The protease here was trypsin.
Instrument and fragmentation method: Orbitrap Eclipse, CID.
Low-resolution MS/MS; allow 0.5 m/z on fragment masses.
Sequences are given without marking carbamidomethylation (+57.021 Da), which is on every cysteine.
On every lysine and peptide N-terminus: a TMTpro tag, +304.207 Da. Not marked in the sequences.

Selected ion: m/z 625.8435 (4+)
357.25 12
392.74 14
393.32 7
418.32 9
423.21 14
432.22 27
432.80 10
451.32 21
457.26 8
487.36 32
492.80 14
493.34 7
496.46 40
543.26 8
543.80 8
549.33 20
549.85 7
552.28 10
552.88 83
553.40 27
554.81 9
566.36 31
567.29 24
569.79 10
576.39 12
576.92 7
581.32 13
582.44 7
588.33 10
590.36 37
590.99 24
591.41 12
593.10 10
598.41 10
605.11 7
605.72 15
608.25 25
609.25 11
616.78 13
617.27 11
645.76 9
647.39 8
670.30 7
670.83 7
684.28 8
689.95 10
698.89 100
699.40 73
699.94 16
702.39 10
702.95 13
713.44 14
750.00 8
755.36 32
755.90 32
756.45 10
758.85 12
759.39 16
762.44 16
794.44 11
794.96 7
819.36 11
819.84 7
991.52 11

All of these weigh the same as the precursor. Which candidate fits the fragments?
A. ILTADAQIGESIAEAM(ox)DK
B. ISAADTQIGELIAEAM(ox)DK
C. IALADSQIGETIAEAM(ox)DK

Answer: B
The number of matched b and y ions is 10 for A, 18 for B and 9 for C.

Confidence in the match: 99%
Interpreted peaks: y1 +K (451.32), y2 +D (566.36), y3 +M(ox) (713.44), y5²⁺ +EA (457.26), y9²⁺ (670.30), y10²⁺ +G (698.89), y11²⁺ +I (755.36), y12²⁺ +Q (819.36), b1 +I (418.32), b3 +SA (576.39), b4 +A (647.39), b5 +D (762.44), b7 +TQ (991.52), b7²⁺ (496.46), b8²⁺ +I (552.88), b9²⁺ +G (581.32), b10²⁺ +E (645.76), b11²⁺ +L (702.39), b12²⁺ +I (758.85), b13²⁺ +A (794.44), b2-H2O (487.36), b12-H2O²⁺ (750.00), y2-NH3 or y7²⁺ (549.33)